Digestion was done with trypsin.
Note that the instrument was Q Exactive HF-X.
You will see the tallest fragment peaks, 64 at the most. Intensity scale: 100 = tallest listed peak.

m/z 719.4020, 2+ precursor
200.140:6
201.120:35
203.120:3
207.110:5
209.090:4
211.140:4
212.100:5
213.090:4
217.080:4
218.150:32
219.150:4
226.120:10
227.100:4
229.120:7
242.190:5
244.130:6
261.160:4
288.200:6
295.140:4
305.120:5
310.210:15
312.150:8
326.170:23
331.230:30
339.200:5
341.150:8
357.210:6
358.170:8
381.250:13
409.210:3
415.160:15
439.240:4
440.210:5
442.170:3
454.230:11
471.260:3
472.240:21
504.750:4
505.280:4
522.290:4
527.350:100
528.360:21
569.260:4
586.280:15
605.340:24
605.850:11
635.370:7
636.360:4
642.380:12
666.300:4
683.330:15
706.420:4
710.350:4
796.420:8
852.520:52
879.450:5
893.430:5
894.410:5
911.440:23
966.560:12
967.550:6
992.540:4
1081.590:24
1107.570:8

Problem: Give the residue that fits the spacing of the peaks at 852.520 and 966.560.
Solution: Measured gap 114.040 versus residue mass 114.043: a match to asparagine (N).

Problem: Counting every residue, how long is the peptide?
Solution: 13 residues in total.

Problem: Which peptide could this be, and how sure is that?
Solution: DLKDNPLDPVLAK
ID confidence: very high
Alternative assignments: -

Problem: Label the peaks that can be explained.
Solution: 200.140 (y2-H2O) | 201.120 (a2) | 212.100 (int NP) | 218.150 (y2) | 229.120 (b2) | 244.130 (int KD) | 310.210 (int PVL) | 326.170 (int PLD) | 331.230 (y3) | 339.200 (b3-H2O) | 357.210 (b3) | 358.170 (int KDN) | 381.250 (int PVLA) | 440.210 (int DNPL) | 454.230 (b4-H2O) | 472.240 (b4) | 504.750 (b9²⁺) | 522.290 (int PLDPV) | 527.350 (y5) | 569.260 (b5-NH3) | 586.280 (b5) | 605.340 (y11²⁺) | 635.370 (int PLDPVL) | 642.380 (y6) | 666.300 (b6-NH3) | 683.330 (b6) | 796.420 (b7) | 852.520 (y8) | 893.430 (b8-H2O) | 894.410 (b8-NH3) | 911.440 (b8) | 966.560 (y9) | 1081.590 (y10) | 1107.570 (b10)

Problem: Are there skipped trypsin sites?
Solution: 1: after K3.

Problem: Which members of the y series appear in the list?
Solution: y2, y3, y5, y6, y8, y9, y10 and y11.

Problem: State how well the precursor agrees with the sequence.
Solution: That is an error of +1.4 ppm, since the calculated m/z is 719.4010.

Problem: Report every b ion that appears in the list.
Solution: b2, b3, b4, b5, b6, b7, b8, b9 and b10.